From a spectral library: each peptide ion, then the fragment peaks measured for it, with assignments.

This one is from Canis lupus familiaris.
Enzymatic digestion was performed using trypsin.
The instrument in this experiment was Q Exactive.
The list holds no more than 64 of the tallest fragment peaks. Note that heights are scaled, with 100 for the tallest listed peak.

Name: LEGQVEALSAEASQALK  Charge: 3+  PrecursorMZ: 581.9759
129.102 23 y(1)-H2O
130.086 20 y(1)-NH3
131.081 25 internal SA-CO
136.075 20
147.113 25 y(1)
155.081 10
157.133 10
159.076 22 internal SA
159.090 11
173.091 22 internal EA-CO
175.119 15
183.112 19 internal LS-H2O
186.087 26 internal GQ
201.087 34 internal EA
201.123 15 internal LS
215.138 43 a(2)
216.097 23 internal SQ
229.118 12 internal VE
243.133 46 b(2)
254.150 14
260.196 24 y(2)
267.156 10
287.134 38 internal ASQ
288.118 10 internal SAE
297.117 25 internal EGQ-H2O
300.155 37 b(3)
315.129 24 internal EGQ
317.182 12
331.234 33 y(3)
341.148 10
341.218 31
351.166 14
358.172 23 internal ASQA
379.159 12
383.192 14
396.187 10
398.168 19
414.195 16 internal EGQV
428.215 27 b(4)
442.265 11 y(4)-NH3
454.233 11
459.292 10 y(4)
469.204 13
525.227 10
527.284 28 b(5)
546.323 56 y(5)
566.309 15
614.282 10
617.360 100 y(6)
627.275 16
656.327 27 b(6)
665.361 15
697.402 10
709.352 11 b(7)-H2O
710.342 12
727.360 52 b(7)
728.373 29
746.402 92 y(7)
770.406 10
796.388 14
817.437 58 y(8)
840.449 11 b(8)
904.472 78 y(9)
909.469 10 b(9)-H2O
Conf.: 0.99